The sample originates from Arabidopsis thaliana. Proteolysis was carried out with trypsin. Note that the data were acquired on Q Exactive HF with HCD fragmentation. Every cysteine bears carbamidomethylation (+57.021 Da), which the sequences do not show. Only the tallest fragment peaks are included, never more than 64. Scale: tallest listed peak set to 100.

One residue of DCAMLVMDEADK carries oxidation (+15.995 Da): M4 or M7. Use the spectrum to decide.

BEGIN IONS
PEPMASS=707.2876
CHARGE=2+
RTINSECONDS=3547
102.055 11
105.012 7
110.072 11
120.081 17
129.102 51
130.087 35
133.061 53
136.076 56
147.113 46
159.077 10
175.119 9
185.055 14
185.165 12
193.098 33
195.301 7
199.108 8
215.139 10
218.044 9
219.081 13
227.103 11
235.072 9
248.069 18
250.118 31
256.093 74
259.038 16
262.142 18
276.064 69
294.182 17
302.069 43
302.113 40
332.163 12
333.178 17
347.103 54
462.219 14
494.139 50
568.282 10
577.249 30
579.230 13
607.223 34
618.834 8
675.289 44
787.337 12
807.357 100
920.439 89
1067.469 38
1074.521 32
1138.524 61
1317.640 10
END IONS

Putting the modification on M4 matches b4 at 494.139, y7 at 807.357 and y8 at 920.439; putting it on M7 does not. site: M4 | peptide: DCAM(+15.99)LVMDEADK.

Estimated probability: 0.99
Peak identities: 147.11 y1 | 262.14 y2 | 333.18 y3 | 462.22 y4 | 577.25 y5 | 807.36 y7 | 920.44 y8 | 1067.47 y9 | 1138.52 y10 | 276.06 b2 | 347.10 b3 | 494.14 b4 | 607.22 b5 | 129.10 y1-H2O | 130.09 y1-NH3 | 1074.52 y10-CH4SO | 248.07 a2 | 579.23 a5 | 675.29 precursor-CH4SO^2+ | 219.08 internal-AM(+15.99) | 332.16 internal-AM(+15.99)L | 102.06 imm E